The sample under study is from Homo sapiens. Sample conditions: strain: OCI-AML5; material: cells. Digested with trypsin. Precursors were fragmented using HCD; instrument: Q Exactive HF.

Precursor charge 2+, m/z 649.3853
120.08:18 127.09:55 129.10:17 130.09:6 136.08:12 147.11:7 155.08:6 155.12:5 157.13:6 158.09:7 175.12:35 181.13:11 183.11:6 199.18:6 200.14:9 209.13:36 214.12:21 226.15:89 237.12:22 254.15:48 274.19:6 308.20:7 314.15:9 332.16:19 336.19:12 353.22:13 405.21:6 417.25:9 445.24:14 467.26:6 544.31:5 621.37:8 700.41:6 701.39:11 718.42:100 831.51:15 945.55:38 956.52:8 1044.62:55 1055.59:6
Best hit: (+26.02)-QVVNIPSFIVR
Probability correct: 85%
Alternatives: other, 15%
Modified residues: an acetaldehyde adduct on the N-terminus
Monoisotopic mass: 1296.7554 Da
Share of listed intensity explained: 80%
Cleavages seen: 8 of 10
Protein's organism: Homo sapiens
Annotation:
- y6, 718.42
- a2, 226.15
- y9, 1044.62
- a1, 127.09
- b2, 254.15
- y8, 945.55
- y1, 175.12
- b2-NH3, 237.12
- int VN, 214.12
- int PSF, 332.16
- Imm-F, 120.08
- y7, 831.51
- int IPSF, 445.24
- b3, 353.22
- b3-NH3, 336.19
- y6-NH3, 701.39
- int PSF-H2O, 314.15
- y5, 621.37
- y1-NH3, 158.09
- y2, 274.19
- b4, 467.26
- b1, 155.08
- y6-H2O, 700.41
- int PSFIV, 544.31